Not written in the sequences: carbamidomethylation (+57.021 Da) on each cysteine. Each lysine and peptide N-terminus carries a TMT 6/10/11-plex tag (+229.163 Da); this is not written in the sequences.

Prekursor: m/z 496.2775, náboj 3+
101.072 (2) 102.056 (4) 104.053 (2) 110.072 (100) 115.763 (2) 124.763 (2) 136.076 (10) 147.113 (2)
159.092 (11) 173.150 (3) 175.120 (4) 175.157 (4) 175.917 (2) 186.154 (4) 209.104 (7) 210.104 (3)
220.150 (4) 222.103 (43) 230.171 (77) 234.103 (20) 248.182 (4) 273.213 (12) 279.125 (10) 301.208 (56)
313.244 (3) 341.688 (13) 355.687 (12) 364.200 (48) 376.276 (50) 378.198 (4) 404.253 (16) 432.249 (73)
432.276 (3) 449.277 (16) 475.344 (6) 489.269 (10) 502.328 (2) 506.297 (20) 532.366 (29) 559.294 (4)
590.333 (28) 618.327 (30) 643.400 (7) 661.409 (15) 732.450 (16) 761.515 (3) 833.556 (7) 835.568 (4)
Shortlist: {"AMWHAEGVK": "99%"}
Error: -4.1 ppm; Matched intensity: 67%; Cleavages seen: 8 of 8; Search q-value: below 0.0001; From protein: transketolase (tktb, Q6PHI8); Location: 226-234; Taxon: Danio rerio; Measured neutral mass: 1485.811 Da; Order taken from the database: none
Assignments:
- 102.056: imm E
- 104.053: imm M
- 110.072: imm H
- 159.092: imm W
- 209.104: internal HA
- 230.171: cleaved tag
- 273.213: a1
- 301.208: b1
- 376.276: y1
- 378.198: b4++
- 404.253: a2
- 432.249: b2
- 475.344: y2
- 532.366: y3
- 590.333: a3
- 618.327: b3
- 643.400: y4-H2O
- 661.409: y4
- 732.450: y5

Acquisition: Source organism: Danio rerio. The protease here was trypsin. The spectra were recorded on Q Exactive.